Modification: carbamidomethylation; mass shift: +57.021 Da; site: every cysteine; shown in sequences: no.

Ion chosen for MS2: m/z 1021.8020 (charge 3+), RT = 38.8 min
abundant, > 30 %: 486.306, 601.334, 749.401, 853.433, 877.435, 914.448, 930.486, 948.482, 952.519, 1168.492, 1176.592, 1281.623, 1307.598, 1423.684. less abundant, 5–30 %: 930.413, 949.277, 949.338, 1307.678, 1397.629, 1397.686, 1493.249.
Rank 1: [Acetyl]-SRPVLEEVDDVDNMDMDIAEFDPTLR
Certainty: 90%
Modifications: acetylation on the N-terminus | Molecular formula: C129H203N33O49S2 | Intensity explained: 58% | Bonds covered: 8 of 25 | Precursor neutral mass: 3062.384 Da | Residues whose order the peaks leave open: S1-E7, D9-V11, D12-M16, D17-I18, E20-F21, P23-R26
Interpreted peaks: {"y4+": 486.306, "y5+": 601.334, "b7+": 853.433, "y7+": 877.435, "y8-H2O+": 930.486, "y8+": 948.482, "b8+": 952.519, "y10+": 1176.592, "b11+": 1281.623}

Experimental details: Schwanniomyces etchellsii was grown in freshwater-based (YPD) or seawater-based (SW-YPD) medium and sampled at different growth stages. Proteomes were compared to find molecular features behind its halotolerance. enzyme=trypsin. Spectrometer: TripleTOF 6600+.